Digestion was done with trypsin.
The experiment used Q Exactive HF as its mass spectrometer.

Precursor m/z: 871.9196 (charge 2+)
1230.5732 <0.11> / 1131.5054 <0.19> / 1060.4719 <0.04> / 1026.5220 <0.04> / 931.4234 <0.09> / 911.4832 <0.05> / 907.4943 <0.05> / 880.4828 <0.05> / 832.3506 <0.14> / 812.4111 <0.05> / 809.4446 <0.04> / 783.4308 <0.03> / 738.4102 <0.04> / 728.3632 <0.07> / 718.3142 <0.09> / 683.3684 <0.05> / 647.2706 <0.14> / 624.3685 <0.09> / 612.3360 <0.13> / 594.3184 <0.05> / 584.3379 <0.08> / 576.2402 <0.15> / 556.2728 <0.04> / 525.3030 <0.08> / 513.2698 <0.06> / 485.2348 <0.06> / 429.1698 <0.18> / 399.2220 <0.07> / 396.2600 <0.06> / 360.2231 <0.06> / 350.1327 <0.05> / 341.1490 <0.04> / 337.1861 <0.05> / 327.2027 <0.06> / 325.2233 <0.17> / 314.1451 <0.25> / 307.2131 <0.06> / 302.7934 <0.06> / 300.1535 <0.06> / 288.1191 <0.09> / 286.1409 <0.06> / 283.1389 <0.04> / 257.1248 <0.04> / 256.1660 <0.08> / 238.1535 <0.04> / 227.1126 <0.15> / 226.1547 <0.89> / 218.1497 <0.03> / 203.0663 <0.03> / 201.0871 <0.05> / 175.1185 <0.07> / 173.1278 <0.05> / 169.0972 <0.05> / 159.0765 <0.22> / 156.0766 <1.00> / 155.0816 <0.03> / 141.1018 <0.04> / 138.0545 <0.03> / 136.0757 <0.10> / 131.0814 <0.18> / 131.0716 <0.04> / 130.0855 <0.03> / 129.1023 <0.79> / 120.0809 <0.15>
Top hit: SAEPKVAEVNAAFDSAH (99%)
Modifications: none; Precursor error: -1.4 ppm; Share of listed intensity explained: 71%; Specificity: one end was not made by the enzyme
Fragment annotation: 156.0766 is y1+; 227.1126 is y2+; 314.1451 is y3+; 429.1698 is y4+; 576.2402 is y5+; 647.2706 is y6+; 718.3142 is y7+; 832.3506 is y8+; 931.4234 is y9+; 1060.4719 is y10+; 1131.5054 is y11+; 1230.5732 is y12+; 728.3632 is y14++; 159.0765 is b2+; 288.1191 is b3+; 513.2698 is b5+; 612.3360 is b6+; 683.3684 is b7+; 812.4111 is b8+; 911.4832 is b9+; 594.3184 is b6-H2O+; 131.0814 is a2+; 584.3379 is a6+; 201.0871 is AE internal; 203.0663 is DS internal; 226.1547 is PK internal; 257.1248 is NAA internal; 300.1535 is VAE internal; 325.2233 is PKV internal; 350.1327 is FDS internal; 396.2600 is PKVA internal; 399.2220 is VAEV internal; 525.3030 is PKVAE internal; 624.3685 is PKVAEV internal; 120.0809 is F immonium